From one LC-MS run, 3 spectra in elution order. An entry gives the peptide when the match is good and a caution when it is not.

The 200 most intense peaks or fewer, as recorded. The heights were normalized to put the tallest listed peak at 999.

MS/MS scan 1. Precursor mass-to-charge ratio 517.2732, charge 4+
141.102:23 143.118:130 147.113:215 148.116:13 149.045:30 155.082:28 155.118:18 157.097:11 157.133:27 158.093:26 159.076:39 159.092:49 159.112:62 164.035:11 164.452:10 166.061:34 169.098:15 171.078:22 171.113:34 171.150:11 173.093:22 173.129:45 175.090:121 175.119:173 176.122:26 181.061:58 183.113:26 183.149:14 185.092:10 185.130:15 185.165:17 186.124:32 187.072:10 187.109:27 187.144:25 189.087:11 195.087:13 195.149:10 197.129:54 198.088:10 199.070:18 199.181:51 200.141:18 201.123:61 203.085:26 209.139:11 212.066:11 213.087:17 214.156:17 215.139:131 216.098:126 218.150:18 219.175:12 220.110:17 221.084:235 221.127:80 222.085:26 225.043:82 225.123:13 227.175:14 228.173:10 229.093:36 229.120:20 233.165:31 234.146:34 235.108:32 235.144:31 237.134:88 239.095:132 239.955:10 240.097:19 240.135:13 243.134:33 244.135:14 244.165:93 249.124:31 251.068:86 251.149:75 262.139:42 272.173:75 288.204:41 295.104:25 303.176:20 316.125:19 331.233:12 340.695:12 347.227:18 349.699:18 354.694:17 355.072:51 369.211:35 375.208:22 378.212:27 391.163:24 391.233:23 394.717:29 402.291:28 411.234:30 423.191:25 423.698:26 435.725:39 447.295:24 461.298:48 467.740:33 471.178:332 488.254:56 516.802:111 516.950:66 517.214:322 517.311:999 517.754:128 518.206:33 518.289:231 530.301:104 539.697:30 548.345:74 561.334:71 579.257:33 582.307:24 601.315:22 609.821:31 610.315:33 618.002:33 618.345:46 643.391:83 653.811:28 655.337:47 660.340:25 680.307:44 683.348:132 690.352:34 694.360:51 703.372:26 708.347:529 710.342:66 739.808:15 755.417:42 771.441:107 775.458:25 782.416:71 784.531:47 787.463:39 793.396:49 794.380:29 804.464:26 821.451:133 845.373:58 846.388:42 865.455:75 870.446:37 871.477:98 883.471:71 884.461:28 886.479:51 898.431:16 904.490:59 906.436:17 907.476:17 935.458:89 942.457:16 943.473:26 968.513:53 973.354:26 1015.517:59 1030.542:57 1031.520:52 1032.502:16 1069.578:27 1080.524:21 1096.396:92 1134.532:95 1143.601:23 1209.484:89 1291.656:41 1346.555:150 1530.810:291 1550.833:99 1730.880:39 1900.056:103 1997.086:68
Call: SQSVRPGADVTFIC[Carbamidomethyl]TAK[Methyl]SK [very low, 35%]
Assignments: 147.113: y1+, 148.116: y1+ isotope, 198.088: b2-H2O+, 199.070: b2-NH3+, 216.098: b2+, 234.146: y2+, 354.694: y6++, 411.234: y7++, 447.295: y4+, 548.345: y5+, 660.340: y18+++, 690.352: y6-H2O+, 694.360: b7-H2O+, 821.451: y7+, 870.446: a9+, 898.431: b9+, 968.513: y8+, 1069.578: y9+, 1080.524: b11-H2O+

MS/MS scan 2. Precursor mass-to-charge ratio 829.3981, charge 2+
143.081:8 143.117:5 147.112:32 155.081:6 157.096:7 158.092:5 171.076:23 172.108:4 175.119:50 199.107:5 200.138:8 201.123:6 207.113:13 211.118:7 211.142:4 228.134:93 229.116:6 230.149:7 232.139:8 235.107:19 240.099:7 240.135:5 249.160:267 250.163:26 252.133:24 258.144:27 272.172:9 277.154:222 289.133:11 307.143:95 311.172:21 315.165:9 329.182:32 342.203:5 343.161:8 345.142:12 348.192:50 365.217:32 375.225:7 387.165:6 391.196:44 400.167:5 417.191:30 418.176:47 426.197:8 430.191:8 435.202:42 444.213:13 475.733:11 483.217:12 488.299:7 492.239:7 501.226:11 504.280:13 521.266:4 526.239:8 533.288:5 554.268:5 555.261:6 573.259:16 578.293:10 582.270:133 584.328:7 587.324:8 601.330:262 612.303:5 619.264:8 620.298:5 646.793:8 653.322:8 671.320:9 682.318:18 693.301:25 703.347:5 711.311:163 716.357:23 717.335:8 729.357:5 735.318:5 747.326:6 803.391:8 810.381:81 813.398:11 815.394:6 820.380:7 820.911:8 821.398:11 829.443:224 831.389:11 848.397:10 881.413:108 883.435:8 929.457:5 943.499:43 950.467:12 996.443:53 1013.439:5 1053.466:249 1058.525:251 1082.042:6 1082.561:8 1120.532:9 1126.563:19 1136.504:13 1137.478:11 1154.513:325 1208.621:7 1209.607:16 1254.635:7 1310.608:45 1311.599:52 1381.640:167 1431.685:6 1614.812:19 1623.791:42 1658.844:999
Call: LYAK[Formyl]TGDAVEFQC[Carbamidomethyl]K [fairly high, 90%]
PTMs: formylation on K4 and carbamidomethylation on C13 | Formula: C73H112N18O24S | Explained intensity: 51% | Protein match: Complement factor H-related protein 5 (CFHR5, Q9BXR6)
Assignments: 147.112: y1+, 200.138: int AK[Formyl]-CO, 201.123: int VE-CO, 207.113: int YA-CO, 228.134: int AK[Formyl], 229.116: int VE, 230.149: int K[Formyl]T-CO, 235.107: int YA, 240.135: int K[Formyl]T-H2O, 249.160: a2+, 250.163: a2+ isotope, 258.144: int K[Formyl]T, 277.154: b2+, 289.133: y2-H2O+, 307.143: y2+, 311.172: int AK[Formyl]T-H2O, 315.165: int K[Formyl]TG, 329.182: int AK[Formyl]T, 343.161: int GDAV, 345.142: int TGDA, 348.192: b3+, 391.196: int YAK[Formyl], 417.191: y3-H2O+, 418.176: y3-NH3+, 430.191: int K[Formyl]TGD, 435.202: y3+, 504.280: b4+, 582.270: y4+, 587.324: b5-H2O+, 612.303: b11++, 682.318: y12-H2O++, 693.301: y5-H2O+, 711.311: y5+, 810.381: y6+, 831.389: b8-NH3+, 881.413: y7+, 996.443: y8+, 1053.466: y9+, 1136.504: y10-H2O+, 1137.478: y10-NH3+, 1154.513: y10+, 1310.608: y11+, 1381.640: y12+

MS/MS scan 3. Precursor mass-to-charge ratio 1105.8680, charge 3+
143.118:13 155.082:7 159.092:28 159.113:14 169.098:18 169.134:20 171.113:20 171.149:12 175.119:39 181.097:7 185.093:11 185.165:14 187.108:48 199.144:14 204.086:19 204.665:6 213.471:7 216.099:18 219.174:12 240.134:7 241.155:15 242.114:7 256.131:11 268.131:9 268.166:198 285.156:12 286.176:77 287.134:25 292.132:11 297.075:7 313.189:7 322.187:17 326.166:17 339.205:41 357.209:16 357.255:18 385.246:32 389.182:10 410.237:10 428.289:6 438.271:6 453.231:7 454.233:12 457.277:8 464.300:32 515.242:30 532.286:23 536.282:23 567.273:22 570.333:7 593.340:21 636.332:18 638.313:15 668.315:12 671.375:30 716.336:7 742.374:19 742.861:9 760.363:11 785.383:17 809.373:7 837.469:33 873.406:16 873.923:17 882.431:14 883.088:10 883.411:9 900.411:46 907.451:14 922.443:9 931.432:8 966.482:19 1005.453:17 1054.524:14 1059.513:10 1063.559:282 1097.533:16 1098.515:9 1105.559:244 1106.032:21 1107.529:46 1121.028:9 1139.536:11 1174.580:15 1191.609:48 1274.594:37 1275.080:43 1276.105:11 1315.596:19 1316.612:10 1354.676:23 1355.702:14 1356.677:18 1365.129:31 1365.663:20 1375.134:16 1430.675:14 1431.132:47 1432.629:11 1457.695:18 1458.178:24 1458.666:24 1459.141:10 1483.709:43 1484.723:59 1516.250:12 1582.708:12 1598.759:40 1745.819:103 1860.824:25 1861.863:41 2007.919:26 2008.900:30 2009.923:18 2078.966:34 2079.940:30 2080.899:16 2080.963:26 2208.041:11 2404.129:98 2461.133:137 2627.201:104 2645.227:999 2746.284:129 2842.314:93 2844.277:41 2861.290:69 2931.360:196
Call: VSVVANTPSGPVEAFDFDEYQPEMLEK[Methyl]FR [fairly high, 90%]
PTMs: methylation on K27 | Formula: C150H223N35O48S | Explained intensity: 68% | Protein match: Collagen alpha-3(VI) chain (COL6A3, P12111)
Assignments: 143.118: int VA-CO, 155.082: int GP, 159.113: a2+, 169.098: b2-H2O+, 171.113: int VA, 171.149: int VV-CO, 175.119: y1+, 185.093: int PS, 187.108: b2+, 199.144: int VV, 216.099: int NT, 242.114: int PSG, 268.166: b3-H2O+, 285.156: int VAN, 286.176: b3+, 287.134: int ANT, 292.132: int YQ, 322.187: y2+, 385.246: b4+, 389.182: int YQP, 410.237: y6-H2O++, 438.271: b5-H2O+, 464.300: y3+, 532.286: y8++, 570.333: b6+, 593.340: y4+, 671.375: b7+, 742.374: y11++, 837.469: y6+, 873.406: y13++, 1063.559: y8+, 1174.580: y9-NH3+, 1191.609: y9+, 1274.594: y21++, 1354.676: y10+, 1365.129: y23-NH3++, 1430.675: y24++, 1457.695: y25-NH3++, 1483.709: y11+, 1484.723: y11+ isotope, 1598.759: y12+, 1745.819: y13+, 1860.824: y14+, 2007.919: y15+, 2078.966: y16+, 2404.129: y19+, 2461.133: y20+, 2627.201: y22-H2O+, 2645.227: y22+, 2746.284: y23+, 2842.314: y24-H2O+, 2931.360: y25+

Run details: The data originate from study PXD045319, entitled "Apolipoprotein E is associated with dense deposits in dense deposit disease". organism=Homo sapiens. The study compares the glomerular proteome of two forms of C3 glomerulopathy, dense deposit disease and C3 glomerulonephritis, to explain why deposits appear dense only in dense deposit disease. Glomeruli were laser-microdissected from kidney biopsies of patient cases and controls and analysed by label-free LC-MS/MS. Recorded for this sample: material: laser-microdissected glomeruli (FFPE kidney biopsy); clinical group: C3 glomerulonephritis. The digest was prepared with trypsin.